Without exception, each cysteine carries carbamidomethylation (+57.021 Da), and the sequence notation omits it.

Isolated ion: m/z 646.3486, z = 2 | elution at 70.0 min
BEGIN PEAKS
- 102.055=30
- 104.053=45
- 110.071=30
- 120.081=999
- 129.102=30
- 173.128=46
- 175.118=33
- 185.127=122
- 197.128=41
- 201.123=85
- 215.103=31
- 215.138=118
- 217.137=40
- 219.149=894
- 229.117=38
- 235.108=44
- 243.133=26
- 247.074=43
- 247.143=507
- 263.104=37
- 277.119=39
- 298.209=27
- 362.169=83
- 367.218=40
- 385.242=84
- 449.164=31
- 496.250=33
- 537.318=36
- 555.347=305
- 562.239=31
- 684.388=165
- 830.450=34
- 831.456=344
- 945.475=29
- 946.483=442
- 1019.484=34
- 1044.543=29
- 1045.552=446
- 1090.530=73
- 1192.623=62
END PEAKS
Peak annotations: 185.13: y1; 298.21: y2; 385.24: y3; 555.35: y5; 684.39: y6; 831.46: y7; 946.48: y8; 1045.55: y9; 1192.62: y10; 247.14: b2; 219.15: a2; 173.13: int. IS-CO; 201.12: int. IS; 215.10: int. VD; 235.11: int. DF-CO; 263.10: int. DF; 277.12: int. FE; 362.17: int. FVD; 449.16: int. DFEG; 102.06: imm(E); 120.08: imm(F)
Proposed peptide: VFVDFEGISLR(+10) 99%
PTMs: a heavy SILAC label on R11
Theoretical neutral mass: 1290.6848 Da
Matched intensity: 86%
Bonds covered: 9 of 10
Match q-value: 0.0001
Source protein: Histone-lysine N-methyltransferase 2A (KMT2A, Q03164)
Position in protein: 1997-2007
Species: Homo sapiens

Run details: The sample is from Homo sapiens. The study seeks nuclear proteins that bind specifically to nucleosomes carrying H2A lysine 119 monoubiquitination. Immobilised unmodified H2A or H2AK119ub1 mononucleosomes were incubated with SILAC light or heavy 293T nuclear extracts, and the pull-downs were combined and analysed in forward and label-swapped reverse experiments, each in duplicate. Digestion protease: trypsin. Run on Q Exactive, fragmented with HCD.